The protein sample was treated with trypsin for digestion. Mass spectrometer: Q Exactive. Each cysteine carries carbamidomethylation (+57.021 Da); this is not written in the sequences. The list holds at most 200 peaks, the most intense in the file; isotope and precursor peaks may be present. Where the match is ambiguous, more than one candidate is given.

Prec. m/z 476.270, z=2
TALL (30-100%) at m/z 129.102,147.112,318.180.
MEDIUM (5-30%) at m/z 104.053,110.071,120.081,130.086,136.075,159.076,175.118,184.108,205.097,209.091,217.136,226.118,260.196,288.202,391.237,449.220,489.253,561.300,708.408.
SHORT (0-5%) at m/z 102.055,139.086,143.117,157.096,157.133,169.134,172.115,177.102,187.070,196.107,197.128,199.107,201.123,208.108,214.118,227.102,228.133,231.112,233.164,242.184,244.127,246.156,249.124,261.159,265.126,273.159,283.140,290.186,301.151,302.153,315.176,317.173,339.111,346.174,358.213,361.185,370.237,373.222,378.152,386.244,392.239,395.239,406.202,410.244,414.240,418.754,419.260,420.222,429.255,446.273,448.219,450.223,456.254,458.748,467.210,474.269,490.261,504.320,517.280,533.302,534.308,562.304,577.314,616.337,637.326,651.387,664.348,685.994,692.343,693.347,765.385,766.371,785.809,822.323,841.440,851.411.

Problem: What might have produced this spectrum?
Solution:
1) DKGFIMIK - 99%

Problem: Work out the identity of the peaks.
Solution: 104.05 immonium M, 120.08 immonium F, 129.10 y(1)-18, 130.09 y(1)-17, 147.11 y(1), 226.12 b(2)-18, 227.10 b(2)-17, 242.18 y(2)-18, 244.13 b(2), 260.20 y(2), 273.16 a(3), 283.14 b(3)-18, 301.15 b(3), 302.15 b(3) M+1, 318.18 internal GFI, 358.21 internal IMI, 391.24 y(3), 392.24 y(3) M+1, 410.24 y(7)-17^2, 418.75 y(7)^2, 420.22 a(4), 446.27 internal KGFI, 448.22 b(4), 449.22 internal GFIM, 450.22 internal GFIM M+1, 504.32 y(4), 533.30 a(5), 534.31 a(5) M+1, 561.30 b(5), 562.30 b(5) M+1, 651.39 y(5), 664.35 a(6), 692.34 b(6), 693.35 b(6) M+1, 708.41 y(6)